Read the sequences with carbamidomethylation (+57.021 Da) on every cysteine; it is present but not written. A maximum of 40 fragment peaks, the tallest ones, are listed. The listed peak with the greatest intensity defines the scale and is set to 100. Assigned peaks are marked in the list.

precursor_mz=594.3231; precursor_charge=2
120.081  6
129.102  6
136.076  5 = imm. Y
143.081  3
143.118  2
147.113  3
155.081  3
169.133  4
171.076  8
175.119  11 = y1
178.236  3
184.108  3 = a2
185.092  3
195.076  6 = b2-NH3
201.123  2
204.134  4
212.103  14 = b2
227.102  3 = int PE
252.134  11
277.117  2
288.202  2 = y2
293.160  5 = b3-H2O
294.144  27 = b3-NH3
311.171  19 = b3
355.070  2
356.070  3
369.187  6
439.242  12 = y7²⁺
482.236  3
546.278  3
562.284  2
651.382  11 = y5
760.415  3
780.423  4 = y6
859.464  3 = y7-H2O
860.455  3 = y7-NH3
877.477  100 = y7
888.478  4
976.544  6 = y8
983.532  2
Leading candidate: NPVPESYLIR (99%)
Modifications: none | Theoretical neutral mass: 1186.6346 Da | Precursor error: -2.5 ppm | Matched intensity: 73% | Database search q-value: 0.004 | Protein: Cartilage intermediate layer protein 1 (CILP, O75339) | Location: 403-412 | Species: Homo sapiens | Specificity: one end was not made by the enzyme | Order not fixed by the main ion series: N1-P2, S6-L8

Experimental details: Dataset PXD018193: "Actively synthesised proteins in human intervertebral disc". The material is from Homo sapiens. Digestion was done with trypsin. Mass spectrometer Orbitrap Fusion Lumos, fragmentation HCD.